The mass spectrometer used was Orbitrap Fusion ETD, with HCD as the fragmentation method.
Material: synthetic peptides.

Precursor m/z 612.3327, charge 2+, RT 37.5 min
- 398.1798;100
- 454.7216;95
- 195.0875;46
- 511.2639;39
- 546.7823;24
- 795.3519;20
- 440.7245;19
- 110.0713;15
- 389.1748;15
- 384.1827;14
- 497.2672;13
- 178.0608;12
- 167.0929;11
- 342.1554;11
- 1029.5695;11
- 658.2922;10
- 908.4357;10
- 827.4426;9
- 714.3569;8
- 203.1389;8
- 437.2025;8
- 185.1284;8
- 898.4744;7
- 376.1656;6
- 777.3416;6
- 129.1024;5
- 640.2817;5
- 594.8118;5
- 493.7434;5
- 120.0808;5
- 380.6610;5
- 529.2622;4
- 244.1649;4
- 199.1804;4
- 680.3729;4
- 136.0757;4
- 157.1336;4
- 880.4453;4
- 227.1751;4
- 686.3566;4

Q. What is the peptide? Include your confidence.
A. GHFNTTHLLAL - almost certain

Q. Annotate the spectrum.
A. 203.1389 = y2 +AL, 1029.5695 = y9, 195.0875 = b2 +GH, 342.1554 = b3 +F, 658.2922 = b6 +NTT, 795.3519 = b7 +H, 398.1798 = b7(2+), 908.4357 = b8 +L, 454.7216 = b8(2+), 511.2639 = b9(2+) +L, 546.7823 = b10(2+) +A, 185.1284 = y2-H2O, 640.2817 = b6-H2O, 777.3416 = b7-H2O, 389.1748 = b7-H2O(2+), 167.0929 = a2, 880.4453 = a8, 199.1804 = internal-LL-CO, 227.1751 = internal-LL, 110.0713 = imm. H, 120.0808 = imm. F

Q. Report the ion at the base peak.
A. You are looking at b7(2+) at m/z 398.1798, which corresponds to the first 7 residues (GHFNTTH), charge 2+.

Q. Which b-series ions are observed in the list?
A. b2, b3, b6, b7, b8, b9 and b10.

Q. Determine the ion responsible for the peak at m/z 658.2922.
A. Peak at m/z 658.2922, assigned b6: the first 6 residues (GHFNTT), charge 1+.

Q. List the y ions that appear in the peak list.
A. y2 and y9.